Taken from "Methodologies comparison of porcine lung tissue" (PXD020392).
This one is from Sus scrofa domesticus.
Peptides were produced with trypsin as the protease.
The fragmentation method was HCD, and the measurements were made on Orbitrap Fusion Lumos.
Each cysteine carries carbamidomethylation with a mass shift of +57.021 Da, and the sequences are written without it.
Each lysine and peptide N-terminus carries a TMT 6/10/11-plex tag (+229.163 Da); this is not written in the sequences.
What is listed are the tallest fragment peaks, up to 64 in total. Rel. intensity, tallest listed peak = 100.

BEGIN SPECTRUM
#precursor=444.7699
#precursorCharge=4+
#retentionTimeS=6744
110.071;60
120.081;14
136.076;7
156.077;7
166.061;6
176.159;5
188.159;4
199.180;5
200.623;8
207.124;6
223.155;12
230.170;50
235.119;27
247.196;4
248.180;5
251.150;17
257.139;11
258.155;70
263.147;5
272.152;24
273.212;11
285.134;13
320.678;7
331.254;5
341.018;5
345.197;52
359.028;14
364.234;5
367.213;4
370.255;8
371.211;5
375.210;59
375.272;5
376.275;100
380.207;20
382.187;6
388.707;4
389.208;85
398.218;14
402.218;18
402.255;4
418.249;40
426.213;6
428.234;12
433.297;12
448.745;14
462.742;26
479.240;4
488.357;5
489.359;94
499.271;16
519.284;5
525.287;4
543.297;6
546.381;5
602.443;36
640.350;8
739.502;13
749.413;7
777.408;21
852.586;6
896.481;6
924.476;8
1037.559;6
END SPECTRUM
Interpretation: DTPPHFLHLLK (confidence 99%)
Modifications: only the fixed ones
Chemical formula: C79[13C]8H136N18[15N]2O19
Mass error: +0.3 ppm
Bonds covered: 9 of 10
Assigned peaks:
110.071: imm H
120.081: imm F
207.124: PH-CO internal
223.155: LH-CO internal
230.170: tag ion
235.119: PH internal
251.150: LH internal
257.139: HF-CO internal
285.134: HF internal
345.197: b1+
364.234: LHL internal
370.255: y4++
376.275: y1+
382.187: PHF internal
389.208: b5++
398.218: HFL internal
418.249: a2+
428.234: b2-H2O+
462.742: b6++
479.240: PPHF internal
489.359: y2+
519.284: b7++
525.287: b3-H2O+
543.297: b3+
602.443: y3+
640.350: b4+
739.502: y4+
749.413: a5+
777.408: b5+
852.586: y5+
896.481: a6+
924.476: b6+
1037.559: b7+